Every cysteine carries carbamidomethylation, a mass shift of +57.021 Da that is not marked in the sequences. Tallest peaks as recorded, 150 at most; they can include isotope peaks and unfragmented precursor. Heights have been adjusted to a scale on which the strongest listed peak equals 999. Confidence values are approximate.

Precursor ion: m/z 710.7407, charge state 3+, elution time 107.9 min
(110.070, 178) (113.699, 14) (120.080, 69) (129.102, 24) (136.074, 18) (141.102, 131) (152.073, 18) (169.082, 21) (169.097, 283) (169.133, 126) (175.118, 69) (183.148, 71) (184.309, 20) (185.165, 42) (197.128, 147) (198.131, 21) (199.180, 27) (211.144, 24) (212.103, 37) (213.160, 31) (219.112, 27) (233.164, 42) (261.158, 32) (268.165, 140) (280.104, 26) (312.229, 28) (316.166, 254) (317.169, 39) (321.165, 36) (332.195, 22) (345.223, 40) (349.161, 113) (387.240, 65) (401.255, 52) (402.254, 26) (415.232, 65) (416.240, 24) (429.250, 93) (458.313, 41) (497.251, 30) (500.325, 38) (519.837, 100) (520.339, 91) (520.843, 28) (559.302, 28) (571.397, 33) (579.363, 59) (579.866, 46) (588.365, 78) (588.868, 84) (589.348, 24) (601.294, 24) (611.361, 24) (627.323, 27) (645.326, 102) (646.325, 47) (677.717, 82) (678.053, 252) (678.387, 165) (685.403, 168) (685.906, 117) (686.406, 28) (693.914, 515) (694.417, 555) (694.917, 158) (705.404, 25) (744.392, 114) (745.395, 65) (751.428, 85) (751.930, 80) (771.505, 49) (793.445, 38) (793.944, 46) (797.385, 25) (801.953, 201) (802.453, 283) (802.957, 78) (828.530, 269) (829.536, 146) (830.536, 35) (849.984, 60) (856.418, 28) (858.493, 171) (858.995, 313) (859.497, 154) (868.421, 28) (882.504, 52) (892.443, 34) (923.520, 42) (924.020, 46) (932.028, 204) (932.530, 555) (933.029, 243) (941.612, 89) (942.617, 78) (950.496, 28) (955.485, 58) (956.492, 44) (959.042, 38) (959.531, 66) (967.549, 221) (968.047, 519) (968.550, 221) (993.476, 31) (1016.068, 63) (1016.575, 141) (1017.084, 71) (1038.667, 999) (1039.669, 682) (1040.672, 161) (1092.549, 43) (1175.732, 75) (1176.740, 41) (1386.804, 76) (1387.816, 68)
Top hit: VPAFLTDPNHPIGSLLLGLR (0.99)
Mods: none; Elemental formula: C99H160N26O26; Bond coverage: 16 of 19; Species: Toxoplasma gondii; Measured neutral mass: 2129.200 Da; Stretches of unproven order: P8-N9, S14-L15, G18-L19
Peak identities: y1 175.118, y3 345.223, y4 458.313, y5 571.397, y7 771.505, y8 828.530, y9 941.612, y10 1038.667, y10^2+ 519.837, y11 1175.732, y11^2+ 588.365, y13 1386.804, y13^2+ 693.914, y14^2+ 751.428, y15^2+ 801.953, y16^2+ 858.493, y17^2+ 932.028, y18^2+ 967.549, y19^2+ 1016.068, y19^3+ 677.717, b2 197.128, b3 268.165, b4 415.232, b7 744.392, b9 955.485, b10 1092.549, y11-H2O^2+ 579.363, y13-NH3^2+ 685.403, y15-NH3^2+ 793.445, y16-NH3^2+ 849.984, y17-NH3^2+ 923.520, y18-NH3^2+ 959.042, b6-H2O 611.361, a2 169.133, a4 387.240, internal PA-CO 141.102, internal PA 169.097, internal PI-CO 183.148, internal PI 211.144, internal PN 212.103, internal AF 219.112, internal FL-CO 233.164, internal FL 261.158, internal PAF 316.166, internal AFL 332.195, internal PNH 349.161, internal PAFL 429.250, internal PNHPI 559.302, internal PAFLTD 645.326, H immonium 110.070, F immonium 120.080, b2 iso1 198.131, internal PAF iso1 317.169, y10^2+ iso1 520.339, y10^2+ iso2 520.843, y11-H2O^2+ iso1 579.866, y11^2+ iso1 588.868, internal PAFLTD iso1 646.325, y13-NH3^2+ iso1 685.906, y13-NH3^2+ iso2 686.406, y13^2+ iso1 694.417, y13^2+ iso2 694.917, b7 iso1 745.395, y14^2+ iso1 751.930, y15-NH3^2+ iso1 793.944, y15^2+ iso1 802.453, y15^2+ iso2 802.957, y8 iso1 829.536, y8 iso2 830.536, y16^2+ iso1 858.995, y16^2+ iso2 859.497, y17-NH3^2+ iso1 924.020, y9 iso1 942.617, b9 iso1 956.492, y19^2+ iso1 1016.575, y19^2+ iso2 1017.084, y10 iso1 1039.669, y10 iso2 1040.672, y11 iso1 1176.740, y13 iso1 1387.816

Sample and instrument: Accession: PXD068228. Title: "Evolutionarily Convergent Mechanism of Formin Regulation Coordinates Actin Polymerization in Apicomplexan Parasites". Species: Toxoplasma gondii ME49. Experimental condition: strain: ME49; extract: in-gel tryptic digest. Protein digestion was performed with trypsin. Measured on Orbitrap Eclipse.